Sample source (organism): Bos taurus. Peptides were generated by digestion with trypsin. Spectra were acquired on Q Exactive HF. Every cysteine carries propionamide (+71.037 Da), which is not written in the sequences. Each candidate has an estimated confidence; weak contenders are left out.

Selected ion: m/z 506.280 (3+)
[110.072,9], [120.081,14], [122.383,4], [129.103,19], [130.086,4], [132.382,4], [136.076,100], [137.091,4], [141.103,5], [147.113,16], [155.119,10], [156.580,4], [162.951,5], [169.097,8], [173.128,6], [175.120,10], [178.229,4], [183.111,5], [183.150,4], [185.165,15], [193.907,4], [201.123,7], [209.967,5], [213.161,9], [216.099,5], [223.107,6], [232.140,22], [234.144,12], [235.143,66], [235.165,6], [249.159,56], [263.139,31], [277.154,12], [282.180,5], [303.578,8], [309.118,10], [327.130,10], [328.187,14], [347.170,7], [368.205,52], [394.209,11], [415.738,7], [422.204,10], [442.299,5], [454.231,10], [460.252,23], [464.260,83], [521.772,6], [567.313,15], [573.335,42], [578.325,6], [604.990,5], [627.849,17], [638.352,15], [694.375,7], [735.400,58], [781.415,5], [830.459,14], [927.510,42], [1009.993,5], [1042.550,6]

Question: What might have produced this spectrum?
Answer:
* VYVLDPPKEELSK | almost certain

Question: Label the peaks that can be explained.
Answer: 147.11 [y1]; 234.14 [y2]; 830.46 [y7]; 415.74 [y7²⁺]; 927.51 [y8]; 464.26 [y8²⁺]; 1042.55 [y9]; 521.77 [y9²⁺]; 578.33 [y10²⁺]; 627.85 [y11²⁺]; 263.14 [b2]; 129.10 [y1-H2O]; 130.09 [y1-NH3]; 235.14 [a2]; 173.13 [internal-LS-CO]; 183.11 [internal-LS-H2O]; 185.17 [internal-VL-CO]; 201.12 [internal-LS]; 213.16 [internal-VL]; 328.19 [internal-VLD]; 694.38 [internal-PPKEEL]; 136.08 [Imm-Y]

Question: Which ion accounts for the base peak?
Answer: That peak, m/z 136.076, is Imm-Y: the immonium ion of tyrosine.